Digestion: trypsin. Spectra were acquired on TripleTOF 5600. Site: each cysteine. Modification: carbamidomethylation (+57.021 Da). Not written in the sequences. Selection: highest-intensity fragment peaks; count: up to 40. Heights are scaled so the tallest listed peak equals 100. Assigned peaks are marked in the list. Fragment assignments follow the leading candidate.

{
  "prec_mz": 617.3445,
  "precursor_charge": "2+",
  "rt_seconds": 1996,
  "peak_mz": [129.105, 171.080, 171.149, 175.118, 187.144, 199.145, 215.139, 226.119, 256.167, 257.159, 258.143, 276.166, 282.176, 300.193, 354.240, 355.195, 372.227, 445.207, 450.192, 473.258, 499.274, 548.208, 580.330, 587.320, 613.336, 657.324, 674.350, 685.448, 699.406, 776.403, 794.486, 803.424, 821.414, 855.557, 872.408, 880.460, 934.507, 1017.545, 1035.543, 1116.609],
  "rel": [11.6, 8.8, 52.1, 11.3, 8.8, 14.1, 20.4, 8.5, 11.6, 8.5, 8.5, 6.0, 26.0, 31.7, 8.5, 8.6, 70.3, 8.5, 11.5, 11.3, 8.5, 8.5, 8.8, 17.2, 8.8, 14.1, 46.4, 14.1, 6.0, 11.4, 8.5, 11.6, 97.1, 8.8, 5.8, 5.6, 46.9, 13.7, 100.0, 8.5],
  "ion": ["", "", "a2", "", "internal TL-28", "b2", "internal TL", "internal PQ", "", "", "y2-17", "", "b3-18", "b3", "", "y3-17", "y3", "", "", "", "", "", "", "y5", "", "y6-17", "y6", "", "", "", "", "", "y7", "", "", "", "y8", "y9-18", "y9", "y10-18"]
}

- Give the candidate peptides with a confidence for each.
  VVTLFSNTPQK - almost certain

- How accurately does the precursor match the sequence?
  The computed m/z is 617.3455; the error is therefore -1.7 ppm.

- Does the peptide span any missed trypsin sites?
  None.

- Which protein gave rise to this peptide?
  Complement component c3a, duplicate 5 (A0A8C2CA72), residues 217 to 227 (shared; other genes: 37).